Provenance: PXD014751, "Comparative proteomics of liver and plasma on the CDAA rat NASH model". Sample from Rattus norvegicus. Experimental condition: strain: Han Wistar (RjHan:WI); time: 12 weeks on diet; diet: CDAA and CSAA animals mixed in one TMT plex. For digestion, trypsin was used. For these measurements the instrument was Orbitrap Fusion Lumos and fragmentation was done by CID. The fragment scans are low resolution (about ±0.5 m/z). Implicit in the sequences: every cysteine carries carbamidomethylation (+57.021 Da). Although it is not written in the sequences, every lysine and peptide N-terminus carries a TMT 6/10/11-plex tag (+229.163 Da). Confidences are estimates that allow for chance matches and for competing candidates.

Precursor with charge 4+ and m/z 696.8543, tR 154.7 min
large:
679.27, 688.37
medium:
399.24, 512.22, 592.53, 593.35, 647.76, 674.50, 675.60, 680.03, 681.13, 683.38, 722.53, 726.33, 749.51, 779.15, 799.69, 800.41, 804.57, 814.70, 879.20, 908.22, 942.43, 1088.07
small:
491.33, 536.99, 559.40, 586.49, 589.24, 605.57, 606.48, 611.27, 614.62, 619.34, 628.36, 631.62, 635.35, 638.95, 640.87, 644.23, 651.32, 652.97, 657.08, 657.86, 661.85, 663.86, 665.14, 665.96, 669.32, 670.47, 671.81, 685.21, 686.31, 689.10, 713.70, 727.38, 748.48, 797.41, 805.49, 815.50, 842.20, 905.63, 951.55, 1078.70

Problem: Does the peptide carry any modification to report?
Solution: The answer is no.

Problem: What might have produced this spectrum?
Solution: YLLEGTAEAHELAEGSSADVLHSR (prob. 99%)

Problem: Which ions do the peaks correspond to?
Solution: {"399.24": "y3", "512.22": "y4", "611.27": "y5", "614.62": "y12 2+", "619.34": "b3", "722.53": "b11 2+", "726.33": "y6", "727.38": "y6 isotope", "748.48": "b4", "779.15": "b12 2+", "797.41": "y7", "804.57": "y15 2+", "814.70": "b13 2+", "879.20": "b14 2+"}

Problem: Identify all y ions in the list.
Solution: y3, y4, y5, y6, y7, y12 and y15.